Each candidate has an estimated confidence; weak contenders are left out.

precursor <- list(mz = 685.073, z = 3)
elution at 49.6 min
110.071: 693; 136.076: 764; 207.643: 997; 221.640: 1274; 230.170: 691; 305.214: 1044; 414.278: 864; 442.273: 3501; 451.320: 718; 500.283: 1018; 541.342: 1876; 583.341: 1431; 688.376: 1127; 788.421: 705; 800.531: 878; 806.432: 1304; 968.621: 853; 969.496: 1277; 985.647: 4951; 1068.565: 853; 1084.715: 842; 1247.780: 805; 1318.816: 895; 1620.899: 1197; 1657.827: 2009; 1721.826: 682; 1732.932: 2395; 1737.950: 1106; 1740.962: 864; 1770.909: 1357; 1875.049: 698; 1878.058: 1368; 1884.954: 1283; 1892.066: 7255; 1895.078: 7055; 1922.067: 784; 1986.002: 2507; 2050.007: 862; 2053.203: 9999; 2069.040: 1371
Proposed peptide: (tmtpro)-SNQTAYVPAPLRK(tmtpro) [90%]
Modified residues: a TMTpro tag on the N-terminus and a TMTpro tag on K13 | Elemental formula: C80[13C]14H155N21[15N]4O25 | Explained intensity: 36% | Cleavages seen: 5 of 12 | Neutral mass: 2052.197 Da
Explained peaks: parent at 2053.203; y6 at 985.647; b5 at 806.432; b6 at 969.496; intact tag at 305.214; y9 at 1318.816; y4-NH3 at 800.531; y6-NH3 at 968.621; b7 at 1068.565; y7 at 1084.715; y8 at 1247.780; imm(Y) at 136.076; y1 at 451.320; b5-H2O at 788.421

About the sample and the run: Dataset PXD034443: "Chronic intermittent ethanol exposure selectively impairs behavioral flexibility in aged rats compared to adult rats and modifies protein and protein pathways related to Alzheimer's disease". The sample derives from Rattus norvegicus. Conditions of this sample: material: hippocampus; time: aged (70 weeks old at start); tmt mix: ethanol gavage and water gavage rats; fraction: 14. Protease for the digest: trypsin. These spectra were measured on Q Exactive HF.